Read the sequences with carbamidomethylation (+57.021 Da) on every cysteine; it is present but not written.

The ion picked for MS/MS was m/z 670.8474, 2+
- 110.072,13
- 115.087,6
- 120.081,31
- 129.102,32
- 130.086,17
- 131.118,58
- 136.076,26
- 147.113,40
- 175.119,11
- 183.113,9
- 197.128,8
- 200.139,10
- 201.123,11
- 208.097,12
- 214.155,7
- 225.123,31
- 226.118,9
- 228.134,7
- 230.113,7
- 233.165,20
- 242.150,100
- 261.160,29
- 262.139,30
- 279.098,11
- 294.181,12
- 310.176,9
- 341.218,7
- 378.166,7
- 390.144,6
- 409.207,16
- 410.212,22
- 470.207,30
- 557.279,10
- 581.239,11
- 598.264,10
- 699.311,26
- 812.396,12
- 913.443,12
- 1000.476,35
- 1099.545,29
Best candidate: LQVSTLTQCYK
Confidence: 99%
Other candidates: n/a
Modified residues: only the fixed ones
Calculated monoisotopic mass: 1339.6806 Da
Precursor error: -0.3 ppm
Explained intensity: 59%
Cleavages seen: 9 of 10
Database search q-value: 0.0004
Fragment ions: 242.150 [b2], 147.113 [y1], 1000.476 [y8], 129.102 [y1-H2O], 225.123 [b2-NH3], 470.207 [y3], 1099.545 [y9], 699.311 [y5], 136.076 [immonium Y], 130.086 [y1-NH3], 913.443 [y7], 812.396 [y6], 581.239 [y4-NH3], 598.264 [y4], 200.139 [internal QV-CO], 310.176 [y2], 230.113 [internal TQ], 214.155 [a2], 341.218 [b3], 228.134 [internal QV], 390.144 [internal TQC]

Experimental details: Species in the dataset: Spodoptera frugiperda and Trichoplusia ni. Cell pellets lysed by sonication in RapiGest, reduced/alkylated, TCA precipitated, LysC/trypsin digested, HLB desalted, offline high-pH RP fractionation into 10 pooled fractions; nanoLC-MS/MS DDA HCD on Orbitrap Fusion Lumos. Recorded for this sample: strain: Sf21; material: cells; extract: tryptic peptides, high pH reversed-phase prefractionated; method: MaxQuant Andromeda peak list, HCD FTMS. The peptides result from digestion with trypsin. Where isotope peaks gave a fragment's charge, it was converted to its singly charged m/z.